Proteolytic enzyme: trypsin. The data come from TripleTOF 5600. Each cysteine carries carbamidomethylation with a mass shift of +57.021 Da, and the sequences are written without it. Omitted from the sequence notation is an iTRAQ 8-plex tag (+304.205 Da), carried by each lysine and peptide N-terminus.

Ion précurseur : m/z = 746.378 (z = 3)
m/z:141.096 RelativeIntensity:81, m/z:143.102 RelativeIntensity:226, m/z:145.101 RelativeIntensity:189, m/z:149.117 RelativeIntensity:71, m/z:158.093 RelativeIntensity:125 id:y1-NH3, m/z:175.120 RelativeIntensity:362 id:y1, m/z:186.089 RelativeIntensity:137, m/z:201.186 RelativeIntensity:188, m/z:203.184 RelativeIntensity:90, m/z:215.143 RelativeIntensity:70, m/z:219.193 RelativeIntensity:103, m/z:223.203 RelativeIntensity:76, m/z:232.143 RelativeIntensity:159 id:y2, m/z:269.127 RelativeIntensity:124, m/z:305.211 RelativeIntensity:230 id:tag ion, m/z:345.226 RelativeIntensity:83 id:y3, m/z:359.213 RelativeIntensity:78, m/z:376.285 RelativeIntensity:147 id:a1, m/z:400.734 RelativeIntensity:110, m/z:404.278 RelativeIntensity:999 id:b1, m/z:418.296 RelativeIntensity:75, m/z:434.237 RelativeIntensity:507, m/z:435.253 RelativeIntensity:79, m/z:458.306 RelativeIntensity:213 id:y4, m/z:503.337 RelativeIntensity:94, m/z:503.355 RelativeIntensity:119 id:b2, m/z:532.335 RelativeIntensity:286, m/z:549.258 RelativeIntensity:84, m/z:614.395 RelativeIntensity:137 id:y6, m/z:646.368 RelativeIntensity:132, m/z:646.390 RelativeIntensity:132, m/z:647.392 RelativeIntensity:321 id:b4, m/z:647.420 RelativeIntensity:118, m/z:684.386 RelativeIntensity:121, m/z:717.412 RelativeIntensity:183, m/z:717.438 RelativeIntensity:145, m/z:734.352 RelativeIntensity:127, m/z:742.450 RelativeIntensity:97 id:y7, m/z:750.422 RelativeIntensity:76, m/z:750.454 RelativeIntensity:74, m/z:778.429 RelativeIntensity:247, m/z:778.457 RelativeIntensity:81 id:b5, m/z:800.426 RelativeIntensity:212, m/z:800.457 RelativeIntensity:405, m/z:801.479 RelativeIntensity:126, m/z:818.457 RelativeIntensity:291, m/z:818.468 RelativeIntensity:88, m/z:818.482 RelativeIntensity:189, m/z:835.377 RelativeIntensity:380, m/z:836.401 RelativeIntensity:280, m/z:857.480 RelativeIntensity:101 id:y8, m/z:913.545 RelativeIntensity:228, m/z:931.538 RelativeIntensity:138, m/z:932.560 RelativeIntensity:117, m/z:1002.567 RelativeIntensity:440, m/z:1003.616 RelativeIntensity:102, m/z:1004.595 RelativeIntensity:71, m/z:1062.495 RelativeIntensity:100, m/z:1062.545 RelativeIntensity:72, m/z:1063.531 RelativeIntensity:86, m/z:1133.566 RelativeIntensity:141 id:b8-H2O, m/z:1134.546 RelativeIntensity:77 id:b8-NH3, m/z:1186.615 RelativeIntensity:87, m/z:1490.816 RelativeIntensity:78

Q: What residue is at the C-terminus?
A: R, arginine.

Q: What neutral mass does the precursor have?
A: That works out to 2236.112 Da: (m/z − 1.00728) × 3.

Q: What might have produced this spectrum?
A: VVSGMVNCNDDQGVLLGR
Confidence: almost certain, 99%
Further peaks fit a co-eluting peptide: VQNATLAVANITNADSATR, charge 3, m/z 745.40; its peaks: y4 434.237, b2 532.335, y5 549.258, b4 717.412, b5 818.468